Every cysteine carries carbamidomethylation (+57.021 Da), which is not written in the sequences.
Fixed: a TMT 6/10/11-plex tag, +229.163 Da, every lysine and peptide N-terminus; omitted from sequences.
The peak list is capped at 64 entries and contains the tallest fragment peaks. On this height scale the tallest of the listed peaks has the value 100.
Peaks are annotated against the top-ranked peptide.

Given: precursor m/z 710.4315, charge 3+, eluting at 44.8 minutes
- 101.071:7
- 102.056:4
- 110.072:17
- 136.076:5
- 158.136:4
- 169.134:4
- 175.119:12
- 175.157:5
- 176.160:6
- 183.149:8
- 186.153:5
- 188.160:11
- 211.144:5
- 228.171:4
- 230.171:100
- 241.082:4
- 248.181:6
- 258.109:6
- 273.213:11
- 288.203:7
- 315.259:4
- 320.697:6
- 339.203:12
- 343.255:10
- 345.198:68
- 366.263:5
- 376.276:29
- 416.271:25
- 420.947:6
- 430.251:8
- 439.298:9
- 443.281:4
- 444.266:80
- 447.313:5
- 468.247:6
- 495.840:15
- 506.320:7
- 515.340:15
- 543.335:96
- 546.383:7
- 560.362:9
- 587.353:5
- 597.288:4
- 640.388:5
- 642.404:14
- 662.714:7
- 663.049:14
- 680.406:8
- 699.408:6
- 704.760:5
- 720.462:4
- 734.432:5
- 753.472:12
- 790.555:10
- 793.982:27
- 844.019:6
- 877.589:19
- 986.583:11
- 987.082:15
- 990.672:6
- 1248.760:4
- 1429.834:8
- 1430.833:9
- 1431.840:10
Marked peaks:
376.28  y1 +K
790.56  y3 +GK
877.59  y4 +S
439.30  y4++
990.67  y5 +L
495.84  y5++
560.36  y6++ +E
1248.76  y7 +E
793.98  y10++ +PLQ
345.20  b1 +D
444.27  b2 +V
543.34  b3 +V
640.39  b4 +P
753.47  b5 +L
680.41  y8-NH3++
416.27  a2
515.34  a3
704.76  p-NH3+++
183.15  PL-CO internal
211.14  PL internal
258.11  QE internal
339.20  PLQ internal
468.25  PLQE internal
597.29  PLQEE internal
101.07  imm. Q
102.06  imm. E
230.17  intact tag
Match: DVVPLQEELSGKK
Confidence: 99%
Lower-ranked matches: none in contention
PTMs: only the fixed ones
Precursor error: +0.7 ppm
Explained intensity: 68%
Bond coverage: 11 of 12
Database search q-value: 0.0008
Protein match: FYVE and coiled-coil domain-containing protein 1 (Fyco1, Q8VDC1)
Species: Mus musculus
Order taken from the database: G11-K12

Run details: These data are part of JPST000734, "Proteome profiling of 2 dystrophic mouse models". The sample was prepared from Mus musculus. Digestion protease: trypsin. For these measurements the instrument was Q Exactive and fragmentation was done by HCD.